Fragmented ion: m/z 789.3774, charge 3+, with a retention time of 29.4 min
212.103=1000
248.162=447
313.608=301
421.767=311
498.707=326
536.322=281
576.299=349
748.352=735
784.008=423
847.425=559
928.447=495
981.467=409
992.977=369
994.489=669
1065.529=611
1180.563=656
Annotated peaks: 212.103: b(2), 748.352: y(7), 994.489: y(9), 1180.563: y(11), 1065.529: y(10), 847.425: y(8), 248.162: y(2), 992.977: y(18)(2+), 576.299: y(5)
Peptide call: NPGIMVGMEEKDAFVGDEAQTK
Match confidence: 0.90
Elemental formula: C100H160N26O36S2 | Monoisotopic mass: 2365.0930 Da | Share of listed intensity explained: 68% | Backbone bonds with an ion: 9 of 21 | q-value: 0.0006 | Order taken from the database: N1-P2, G3-I4, M5-K11, G16-D17, E18-Q20, T21-K22

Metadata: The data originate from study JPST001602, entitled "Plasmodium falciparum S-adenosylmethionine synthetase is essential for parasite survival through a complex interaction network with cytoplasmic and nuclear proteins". Sample details: organism: Plasmodium falciparum; strain: NF54; extract: streptavidin pull-down of biotinylated proteins; method: nanoLC-MS/MS Orbitrap Exploris 480 DDA positive mode. The peptides result from digestion with trypsin. Fragmentation = HCD.